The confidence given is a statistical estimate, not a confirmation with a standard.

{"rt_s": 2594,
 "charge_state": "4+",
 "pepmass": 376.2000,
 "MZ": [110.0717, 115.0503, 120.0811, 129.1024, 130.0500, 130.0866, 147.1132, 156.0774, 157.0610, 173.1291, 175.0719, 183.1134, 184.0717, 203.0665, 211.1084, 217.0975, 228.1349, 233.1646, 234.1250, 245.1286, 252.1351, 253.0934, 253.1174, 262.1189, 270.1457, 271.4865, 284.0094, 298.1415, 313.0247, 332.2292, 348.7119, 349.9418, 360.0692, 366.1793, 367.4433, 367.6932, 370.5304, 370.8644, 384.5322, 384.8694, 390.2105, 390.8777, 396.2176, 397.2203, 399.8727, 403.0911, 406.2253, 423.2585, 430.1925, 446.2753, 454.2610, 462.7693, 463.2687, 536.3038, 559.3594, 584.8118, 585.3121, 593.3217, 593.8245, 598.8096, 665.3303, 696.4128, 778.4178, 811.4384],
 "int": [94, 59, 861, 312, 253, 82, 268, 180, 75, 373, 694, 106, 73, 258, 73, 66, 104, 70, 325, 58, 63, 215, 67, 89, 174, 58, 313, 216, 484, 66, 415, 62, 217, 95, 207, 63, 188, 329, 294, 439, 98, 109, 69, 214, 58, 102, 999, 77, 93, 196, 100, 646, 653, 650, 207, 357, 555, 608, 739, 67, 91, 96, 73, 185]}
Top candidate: DSINFLDHINGKK at M+1 (probable)
PTMs: none
Calculated mass: 1499.7732 Da
Explained intensity: 67%
Bond coverage: 10 of 12
Source protein: Zinc finger matrin-type protein 2 (ZMAT2, Q96NC0)
Species: Homo sapiens
Labelled peaks:
  147.1132 y1
  332.2292 y3
  446.2753 y4
  559.3594 y5
  696.4128 y6
  348.7119 y6^2
  811.4384 y7
  406.2253 y7^2
  462.7693 y8^2
  536.3038 y9^2
  593.3217 y10^2
  203.0665 b2
  430.1925 b4
  129.1024 y1-H2O
  130.0866 y1-NH3
  397.2203 y7-H2O^2
  454.2610 y8-NH3^2
  584.8118 y10-NH3^2
  298.1415 b3-H2O
  175.0719 a2
  228.1349 int. IN
  234.1250 int. NF-CO
  253.0934 int. DH
  262.1189 int. NF
  366.1793 int. LDH
  110.0717 imm H
  120.0811 imm F
  463.2687 y8^2 13C
  585.3121 y10-NH3^2 13C
  593.8245 y10^2 13C

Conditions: The sample comes from Homo sapiens. The sample was digested using trypsin. MS/MS fragmentation: HCD.